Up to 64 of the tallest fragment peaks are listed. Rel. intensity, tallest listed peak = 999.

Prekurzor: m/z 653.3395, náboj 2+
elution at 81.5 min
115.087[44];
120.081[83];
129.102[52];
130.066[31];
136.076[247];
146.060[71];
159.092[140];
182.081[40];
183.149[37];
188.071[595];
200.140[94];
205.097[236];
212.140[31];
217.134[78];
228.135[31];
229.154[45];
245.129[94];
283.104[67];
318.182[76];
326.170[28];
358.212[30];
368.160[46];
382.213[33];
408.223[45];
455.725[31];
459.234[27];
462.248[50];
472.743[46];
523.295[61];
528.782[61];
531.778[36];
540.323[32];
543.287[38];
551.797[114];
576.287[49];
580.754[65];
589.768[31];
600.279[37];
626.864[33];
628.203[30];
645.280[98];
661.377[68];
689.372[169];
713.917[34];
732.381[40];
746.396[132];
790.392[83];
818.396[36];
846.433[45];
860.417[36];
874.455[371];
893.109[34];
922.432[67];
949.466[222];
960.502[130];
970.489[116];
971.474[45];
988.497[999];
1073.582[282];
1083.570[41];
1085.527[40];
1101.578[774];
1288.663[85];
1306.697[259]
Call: AAYRNLGQNLW
Conf.: firm, 99%
Modified residues: none | Molecular formula: C59H88N18O16 | Theoretical neutral mass: 1304.6626 Da | Precursor mass error: +1.4 ppm | Intensity explained: 57% | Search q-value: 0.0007 | Taxon: Homo sapiens | Observed mass: 1304.664 Da | Order not fixed by the main ion series: A1-R4
Fragment matches: [(988.497, "b9"), (1101.578, "b10"), (874.455, "b8"), (1073.582, "a10"), (136.076, "imm. Y"), (205.097, "y1"), (689.372, "b6"), (159.092, "imm. W"), (746.396, "b7"), (960.502, "a9"), (970.489, "b9-H2O"), (200.140, "int(NL-CO)"), (318.182, "y2"), (661.377, "a6"), (462.248, "b4"), (576.287, "b5"), (971.474, "b9-NH3"), (115.087, "a2"), (1083.570, "b10-H2O"), (600.279, "y5-NH3"), (228.135, "int(NL)")]

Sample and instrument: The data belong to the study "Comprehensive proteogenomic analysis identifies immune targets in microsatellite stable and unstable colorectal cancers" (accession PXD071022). Sample organism: Homo sapiens. Conditions of this sample: material: primary tumor tissue (colon); clinical group: colorectal adenocarcinoma; extract: HLA class I peptides (W6/32 immunoprecipitation). Enzyme: none (no digestion step). Source instrument: Orbitrap Ascend.